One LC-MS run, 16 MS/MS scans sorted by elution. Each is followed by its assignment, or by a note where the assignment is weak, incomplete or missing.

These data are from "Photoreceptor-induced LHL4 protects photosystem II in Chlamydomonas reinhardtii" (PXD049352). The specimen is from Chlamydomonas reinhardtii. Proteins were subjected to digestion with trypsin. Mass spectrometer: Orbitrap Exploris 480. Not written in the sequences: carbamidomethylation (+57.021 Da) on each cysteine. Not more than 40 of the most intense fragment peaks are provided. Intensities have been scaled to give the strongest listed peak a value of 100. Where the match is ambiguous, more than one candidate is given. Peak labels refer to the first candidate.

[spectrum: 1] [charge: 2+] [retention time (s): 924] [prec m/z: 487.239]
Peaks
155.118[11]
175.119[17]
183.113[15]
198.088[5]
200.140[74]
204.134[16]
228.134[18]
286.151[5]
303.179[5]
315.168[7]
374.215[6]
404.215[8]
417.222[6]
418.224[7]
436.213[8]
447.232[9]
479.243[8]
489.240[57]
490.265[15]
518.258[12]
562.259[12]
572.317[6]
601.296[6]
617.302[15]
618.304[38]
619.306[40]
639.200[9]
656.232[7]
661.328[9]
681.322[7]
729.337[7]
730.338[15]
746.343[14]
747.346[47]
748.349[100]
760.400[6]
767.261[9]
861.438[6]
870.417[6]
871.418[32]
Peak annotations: 175.119 y1 +R | 303.179 y2 +Q | 417.222 y3 +N | 617.302 y5 +EA | 746.343 y6 +E | 228.134 b2 +NL | 286.151 y2-NH3 | 200.140 a2
Suggested sequence: NLEEANQR (0.98)
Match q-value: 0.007
Order not shown by the fragments: N1-L2, E4-A5

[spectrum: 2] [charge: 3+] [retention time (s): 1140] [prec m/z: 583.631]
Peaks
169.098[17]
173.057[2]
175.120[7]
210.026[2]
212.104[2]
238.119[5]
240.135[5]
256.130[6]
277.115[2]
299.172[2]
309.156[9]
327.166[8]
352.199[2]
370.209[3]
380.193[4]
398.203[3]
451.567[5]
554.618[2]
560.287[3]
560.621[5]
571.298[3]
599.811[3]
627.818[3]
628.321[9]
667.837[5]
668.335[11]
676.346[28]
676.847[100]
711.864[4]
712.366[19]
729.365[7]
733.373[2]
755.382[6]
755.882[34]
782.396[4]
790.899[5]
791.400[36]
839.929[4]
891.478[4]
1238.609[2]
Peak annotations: 175.120 y1 +R | 729.365 y7 | 627.818 y13++ | 676.346 y14++ +P | 711.864 y15++ +A | 755.382 y16++ +S | 790.899 y17++ +A | 169.098 b2 +AP | 240.135 b3 +A | 327.166 b4 +S | 398.203 b5 +A | 667.837 y14-NH3++ | 309.156 b4-H2O | 380.193 b5-H2O | 299.172 a4 | 370.209 a5 | 212.104 int PGG | 238.119 int PAS-H2O | 256.130 int PAS
Suggested sequence: APASAPGGPASRPGQSGQR (0.90)
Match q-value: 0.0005
Order not shown by the fragments: A1-P2, G7-R12, P13-Q18

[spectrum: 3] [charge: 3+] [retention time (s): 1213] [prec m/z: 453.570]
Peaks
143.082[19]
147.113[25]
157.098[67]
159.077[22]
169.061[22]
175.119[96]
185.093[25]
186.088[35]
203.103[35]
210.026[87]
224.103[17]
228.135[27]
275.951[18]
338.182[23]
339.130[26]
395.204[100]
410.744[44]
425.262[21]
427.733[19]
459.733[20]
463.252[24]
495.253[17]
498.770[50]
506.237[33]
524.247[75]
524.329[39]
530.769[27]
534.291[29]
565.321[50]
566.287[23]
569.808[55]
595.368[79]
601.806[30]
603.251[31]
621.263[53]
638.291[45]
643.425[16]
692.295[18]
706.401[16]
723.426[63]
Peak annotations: 175.119 y1 +R | 459.733 y9++ | 495.253 y10++ +A | 530.769 y11++ +A | 566.287 y12++ +A | 601.806 y13++ +A | 157.098 b2 +GV | 228.135 b3 +A | 427.733 y9-CH4SO++ | 463.252 y10-CH4SO++ | 498.770 y11-CH4SO++ | 534.291 y12-CH4SO++ | 569.808 y13-CH4SO++ | 186.088 int GGA
Suggested sequence: GVAAAAAM[Oxidation]SGGARPR (0.90)
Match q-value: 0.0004
Order not shown by the fragments: G1-V2, A7-P14
Another precursor seems to contribute: SPQAVIHR, 2+, precursor 454.26. Ions: 185.093 b2 | 425.262 y3 | 524.329 y4 | 595.368 y5 | 723.426 y6

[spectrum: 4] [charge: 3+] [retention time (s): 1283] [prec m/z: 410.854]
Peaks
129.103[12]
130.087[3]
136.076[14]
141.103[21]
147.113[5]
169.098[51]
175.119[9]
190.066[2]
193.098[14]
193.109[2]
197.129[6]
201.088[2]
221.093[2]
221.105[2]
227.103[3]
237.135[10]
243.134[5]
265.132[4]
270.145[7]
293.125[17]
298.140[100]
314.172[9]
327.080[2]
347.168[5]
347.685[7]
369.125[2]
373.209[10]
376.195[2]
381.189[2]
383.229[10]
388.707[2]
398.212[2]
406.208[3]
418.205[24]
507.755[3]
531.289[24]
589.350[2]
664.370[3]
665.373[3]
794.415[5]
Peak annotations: 147.113 y1 +K | 373.209 y3 +PE | 664.370 y5 +YK | 129.103 y1-H2O | 130.087 y1-NH3 | 190.066 a2 | 136.076 Imm-Y
Suggested sequence: GCGYEYKPEK (0.90)
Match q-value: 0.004
Order not shown by the fragments: G1-E5, Y6-K7, P8-E9

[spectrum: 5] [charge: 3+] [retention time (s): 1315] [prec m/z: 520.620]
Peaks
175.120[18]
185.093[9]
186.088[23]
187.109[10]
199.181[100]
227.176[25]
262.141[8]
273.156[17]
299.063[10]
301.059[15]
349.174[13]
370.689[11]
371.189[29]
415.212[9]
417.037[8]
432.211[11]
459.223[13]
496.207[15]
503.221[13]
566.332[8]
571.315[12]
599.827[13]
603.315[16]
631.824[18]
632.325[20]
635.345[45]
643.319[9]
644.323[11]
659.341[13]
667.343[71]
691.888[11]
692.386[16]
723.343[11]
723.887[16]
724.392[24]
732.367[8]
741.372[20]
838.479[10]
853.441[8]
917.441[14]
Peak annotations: 262.141 y2 +DK | 349.174 y3 +S | 496.207 y4 +M[Oxidation] | 723.343 y7 +GAV | 603.315 y11++ | 631.824 y12++ +G | 667.343 y13++ +A | 723.887 y14++ +I | 227.176 b2 +II | 432.211 y4-CH4SO | 659.341 y7-CH4SO | 571.315 y11-CH4SO++ | 599.827 y12-CH4SO++ | 635.345 y13-CH4SO++ | 691.888 y14-CH4SO++ | 199.181 a2 | 632.325 y12++ isotope | 692.386 y14-CH4SO++ isotope | 724.392 y14++ isotope
Suggested sequence: IIAGPEKKGAVM[Oxidation]SDK (0.99)
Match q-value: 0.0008
Order not shown by the fragments: P5-K8, G9-V11, D14-K15

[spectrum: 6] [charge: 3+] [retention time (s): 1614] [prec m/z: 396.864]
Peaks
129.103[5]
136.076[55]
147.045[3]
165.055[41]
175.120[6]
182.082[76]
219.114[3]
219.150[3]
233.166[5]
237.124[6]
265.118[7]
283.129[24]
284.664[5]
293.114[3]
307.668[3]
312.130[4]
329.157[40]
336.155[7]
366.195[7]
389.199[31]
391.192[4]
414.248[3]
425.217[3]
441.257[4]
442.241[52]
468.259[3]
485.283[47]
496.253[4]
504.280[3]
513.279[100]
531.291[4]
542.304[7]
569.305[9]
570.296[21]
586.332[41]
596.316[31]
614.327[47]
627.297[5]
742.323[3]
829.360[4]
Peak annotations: 175.120 y1 +R | 627.297 y5 | 742.323 y6 +D | 829.360 y7 +S | 233.166 a2 | 391.192 precursor-NH3+++
Suggested sequence: LFVSDSNNHR (0.90)
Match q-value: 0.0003
Order not shown by the fragments: L1-V3, S6-H9

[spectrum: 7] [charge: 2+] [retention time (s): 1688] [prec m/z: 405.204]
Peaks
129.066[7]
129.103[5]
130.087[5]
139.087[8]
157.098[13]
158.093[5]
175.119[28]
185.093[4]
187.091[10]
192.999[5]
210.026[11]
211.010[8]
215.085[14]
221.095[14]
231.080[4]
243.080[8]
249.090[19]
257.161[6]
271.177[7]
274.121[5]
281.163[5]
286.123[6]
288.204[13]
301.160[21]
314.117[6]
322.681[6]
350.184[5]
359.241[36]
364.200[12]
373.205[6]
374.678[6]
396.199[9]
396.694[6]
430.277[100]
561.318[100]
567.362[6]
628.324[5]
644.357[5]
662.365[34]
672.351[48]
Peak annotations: 175.119 y1 +R | 288.204 y2 +L | 359.241 y3 +A | 430.277 y4 +A | 561.318 y5 +M | 281.163 y5++ | 662.365 y6 +T | 249.090 b2 +M[Oxidation]T | 158.093 y1-NH3 | 271.177 y2-NH3 | 644.357 y6-H2O | 322.681 y6-H2O++ | 185.093 b2-CH4SO | 231.080 b2-H2O | 221.095 a2 | 373.205 precursor-CH4SO++ | 396.199 precursor-H2O++ | 396.694 precursor-NH3++ | 274.121 int MAA
Suggested sequence: M[Oxidation]TMAALR (0.99)
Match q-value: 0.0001
Order not shown by the fragments: none

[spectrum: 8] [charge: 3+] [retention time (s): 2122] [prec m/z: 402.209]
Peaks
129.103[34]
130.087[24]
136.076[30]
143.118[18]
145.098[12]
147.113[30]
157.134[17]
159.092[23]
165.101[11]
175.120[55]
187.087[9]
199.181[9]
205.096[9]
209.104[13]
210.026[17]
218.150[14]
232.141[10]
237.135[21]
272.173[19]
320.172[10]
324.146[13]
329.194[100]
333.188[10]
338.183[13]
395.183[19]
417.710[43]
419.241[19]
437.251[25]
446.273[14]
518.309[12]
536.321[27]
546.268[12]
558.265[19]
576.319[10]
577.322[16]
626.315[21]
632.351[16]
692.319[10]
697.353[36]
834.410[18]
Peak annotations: 147.113 y1 +K | 218.150 y2 +A | 626.315 y6 | 697.353 y7 +A | 834.410 y8 +H | 417.710 y8++ | 546.268 y10++ +AW | 129.103 y1-H2O | 130.087 y1-NH3 | 157.134 a2 | 395.183 int AWH | 136.076 Imm-Y | 159.092 Imm-W
Suggested sequence: LAWHASGTYAK (0.99)
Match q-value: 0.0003
Order not shown by the fragments: A2-W3, S6-Y9
Another precursor seems to contribute: VHTVVINDPGR, 3+, precursor 402.89. Ions: 175.120 y1 | 232.141 y2 | 237.135 b2 | 329.194 y3 | 338.183 b3 | 437.251 b4 | 536.321 b5 | 558.265 y5

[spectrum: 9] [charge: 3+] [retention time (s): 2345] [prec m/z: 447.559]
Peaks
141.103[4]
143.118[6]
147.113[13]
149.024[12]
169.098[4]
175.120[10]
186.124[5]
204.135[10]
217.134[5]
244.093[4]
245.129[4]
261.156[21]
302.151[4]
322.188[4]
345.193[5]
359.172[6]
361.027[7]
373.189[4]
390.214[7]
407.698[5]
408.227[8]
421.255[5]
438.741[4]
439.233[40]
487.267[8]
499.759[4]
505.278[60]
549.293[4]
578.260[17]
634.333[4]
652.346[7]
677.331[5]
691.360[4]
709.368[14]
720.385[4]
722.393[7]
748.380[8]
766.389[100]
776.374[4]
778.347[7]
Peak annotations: 147.113 y1 +K | 578.260 y5 | 677.331 y6 +V | 407.698 y7++ +H | 499.759 y9++ +AI | 549.293 y10++ +V | 244.093 b2 +DQ
Suggested sequence: DQVAIHVPCSSK (0.90)
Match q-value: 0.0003
Order not shown by the fragments: D1-Q2, A4-I5, P8-S11

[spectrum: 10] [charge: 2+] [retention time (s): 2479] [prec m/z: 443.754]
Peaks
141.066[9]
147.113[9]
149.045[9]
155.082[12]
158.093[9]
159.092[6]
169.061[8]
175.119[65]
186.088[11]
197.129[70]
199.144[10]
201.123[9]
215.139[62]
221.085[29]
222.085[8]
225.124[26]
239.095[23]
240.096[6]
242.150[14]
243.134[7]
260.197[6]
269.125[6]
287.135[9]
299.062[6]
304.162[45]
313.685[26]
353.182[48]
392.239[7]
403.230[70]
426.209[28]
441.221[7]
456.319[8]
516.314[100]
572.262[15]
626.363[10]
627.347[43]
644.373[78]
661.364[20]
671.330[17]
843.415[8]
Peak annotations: 175.119 y1 +R | 304.162 y2 +E | 403.230 y3 +V | 516.314 y4 +L | 644.373 y5 +Q | 243.134 b2 +EL | 158.093 y1-NH3 | 287.135 y2-NH3 | 626.363 y5-H2O | 627.347 y5-NH3 | 313.685 y5-H2O++ | 225.124 b2-H2O | 353.182 b3-H2O | 215.139 a2 | 242.150 int LQ
Suggested sequence: ELQLVER (0.99)
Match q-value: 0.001
Order not shown by the fragments: E1-L2

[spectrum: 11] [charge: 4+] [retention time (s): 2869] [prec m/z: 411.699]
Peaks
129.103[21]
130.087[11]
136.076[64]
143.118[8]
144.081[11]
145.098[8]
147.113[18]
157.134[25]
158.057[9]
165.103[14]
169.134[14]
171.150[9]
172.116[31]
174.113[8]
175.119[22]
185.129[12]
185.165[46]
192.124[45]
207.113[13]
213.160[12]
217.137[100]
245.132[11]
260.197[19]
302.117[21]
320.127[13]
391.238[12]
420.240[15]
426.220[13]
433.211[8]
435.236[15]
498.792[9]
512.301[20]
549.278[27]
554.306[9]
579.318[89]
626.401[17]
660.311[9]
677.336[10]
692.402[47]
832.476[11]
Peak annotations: 175.119 y1 +R | 426.220 y4 +GHG | 143.118 a2 | 136.076 Imm-Y
Suggested sequence: LGMPVYAYDAHGHGR (0.60)
Another precursor seems to contribute: MLSTMLK, 2+, precursor 412.22. Ions: 147.113 y1 | 245.132 b2 | 260.197 y2 | 391.238 y3 | 433.211 b4 | 579.318 y5 | 677.336 b6 | 692.402 y6

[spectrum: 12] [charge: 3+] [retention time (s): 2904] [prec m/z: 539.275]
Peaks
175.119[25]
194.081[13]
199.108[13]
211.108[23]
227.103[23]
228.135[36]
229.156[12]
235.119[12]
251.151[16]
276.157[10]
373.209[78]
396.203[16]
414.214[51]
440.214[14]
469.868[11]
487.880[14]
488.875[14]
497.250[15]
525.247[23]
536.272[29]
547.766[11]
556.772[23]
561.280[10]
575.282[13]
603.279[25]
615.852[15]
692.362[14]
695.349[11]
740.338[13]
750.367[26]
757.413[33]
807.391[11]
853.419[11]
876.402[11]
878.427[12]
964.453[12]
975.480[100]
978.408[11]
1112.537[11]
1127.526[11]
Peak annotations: 276.157 y2 +EK | 373.209 y3 +P | 536.272 y4 +Y | 692.362 y6 +GV | 807.391 y7 +D | 878.427 y8 +A | 975.480 y9 +P | 1112.537 y10 +H | 556.772 y10++ | 228.135 b2 +VQ | 547.766 y10-H2O++ | 750.367 y13-NH3++ | 211.108 b2-NH3 | 964.453 b9-NH3 | 199.108 int PE-CO | 227.103 int PE | 235.119 int HP | 251.151 int LH | 414.214 int YLH | 440.214 int PADGV | 603.279 int PADGVY
Suggested sequence: VQYLHPADGVYPEK (0.99)
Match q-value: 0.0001
Order not shown by the fragments: V1-Q2, Y3-L4, G9-V10, E13-K14

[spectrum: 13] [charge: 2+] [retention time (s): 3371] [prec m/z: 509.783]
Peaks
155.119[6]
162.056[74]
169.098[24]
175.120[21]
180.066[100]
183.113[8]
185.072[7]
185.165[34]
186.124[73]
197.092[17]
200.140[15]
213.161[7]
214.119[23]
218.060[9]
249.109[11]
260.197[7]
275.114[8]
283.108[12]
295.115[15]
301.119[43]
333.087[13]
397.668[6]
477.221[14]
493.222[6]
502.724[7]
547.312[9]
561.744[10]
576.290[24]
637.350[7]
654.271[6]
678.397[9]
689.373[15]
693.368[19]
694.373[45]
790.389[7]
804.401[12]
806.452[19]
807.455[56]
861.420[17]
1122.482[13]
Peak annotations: 260.197 y2 +LK | 214.119 b2 +NV | 197.092 b2-NH3 | 186.124 a2
Suggested sequence: NVIGPYDLK (0.90)
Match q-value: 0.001
Order not shown by the fragments: N1-V2, I3-D7, L8-K9

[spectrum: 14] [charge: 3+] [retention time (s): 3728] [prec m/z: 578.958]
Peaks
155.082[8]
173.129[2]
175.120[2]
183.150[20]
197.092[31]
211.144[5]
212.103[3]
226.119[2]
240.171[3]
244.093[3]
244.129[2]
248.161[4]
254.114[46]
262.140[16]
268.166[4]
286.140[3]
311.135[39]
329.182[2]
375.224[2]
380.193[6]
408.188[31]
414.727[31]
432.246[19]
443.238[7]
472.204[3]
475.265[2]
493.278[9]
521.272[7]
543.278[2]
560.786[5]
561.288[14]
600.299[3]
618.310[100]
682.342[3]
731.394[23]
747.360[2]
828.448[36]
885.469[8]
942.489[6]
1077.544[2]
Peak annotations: 248.161 y2 +TK | 1077.544 y10 | 747.360 y14++
Suggested sequence: IQADVMATLKDDADTK (0.60)
Another precursor seems to contribute: VNGGPLGEGLDK, 2+, precursor 578.31. Ions: 262.140 y2 | 375.224 y3 | 432.246 y4 | 561.288 y5 | 618.310 y6 | 731.394 y7 | 828.448 y8 | 885.469 y9 | 942.489 y10

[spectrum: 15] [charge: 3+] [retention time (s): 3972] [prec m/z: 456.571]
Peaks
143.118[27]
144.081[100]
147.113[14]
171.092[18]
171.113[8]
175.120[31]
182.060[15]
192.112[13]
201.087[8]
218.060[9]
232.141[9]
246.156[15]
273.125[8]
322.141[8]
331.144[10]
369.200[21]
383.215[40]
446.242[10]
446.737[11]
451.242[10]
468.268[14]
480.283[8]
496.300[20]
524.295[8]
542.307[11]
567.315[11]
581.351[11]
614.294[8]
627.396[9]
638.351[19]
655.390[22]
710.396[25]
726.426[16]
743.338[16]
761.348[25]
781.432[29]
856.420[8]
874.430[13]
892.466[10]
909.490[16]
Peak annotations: 147.113 y1 +K | 480.283 y4 +YAV | 567.315 y5 +S | 638.351 y6 +A | 171.113 b2 +GL | 331.144 b3 +C | 143.118 a2
Suggested sequence: GLCGIASAASYAVK (0.90)
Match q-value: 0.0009
Order not shown by the fragments: G1-L2, G4-A8, Y11-V13

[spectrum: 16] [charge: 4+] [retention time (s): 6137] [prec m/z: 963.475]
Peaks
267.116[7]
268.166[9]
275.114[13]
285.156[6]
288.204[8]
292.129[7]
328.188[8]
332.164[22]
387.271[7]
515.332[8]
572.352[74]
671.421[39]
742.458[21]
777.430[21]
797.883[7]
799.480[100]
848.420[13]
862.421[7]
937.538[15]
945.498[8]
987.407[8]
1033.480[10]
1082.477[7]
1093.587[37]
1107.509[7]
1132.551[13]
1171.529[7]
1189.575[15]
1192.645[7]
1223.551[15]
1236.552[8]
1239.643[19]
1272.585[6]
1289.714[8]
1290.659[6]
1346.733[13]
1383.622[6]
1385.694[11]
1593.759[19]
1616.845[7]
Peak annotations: 288.204 y2 +IR | 387.271 y3 +V | 515.332 y4 +Q | 572.352 y5 +G | 671.421 y6 +V | 742.458 y7 +A | 799.480 y8 +G | 1093.587 y10 +MY | 1192.645 y11 +V | 1289.714 y12 +P | 1346.733 y13 +G | 1616.845 y16 +GNV | 1239.643 y23++ | 987.407 b9 | 1171.529 b11 +LA | 1272.585 b12 +T | 1082.477 b10-H2O | 285.156 int LGN | 292.129 int YGA
Suggested sequence: AYTDSSFNTLATTPAEWQHLGNVGPVMYGAVGQVIR (0.90)
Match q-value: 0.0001
Order not shown by the fragments: A1-T9, L10-A11, P14-L20, G21-V23, M27-Y28, I35-R36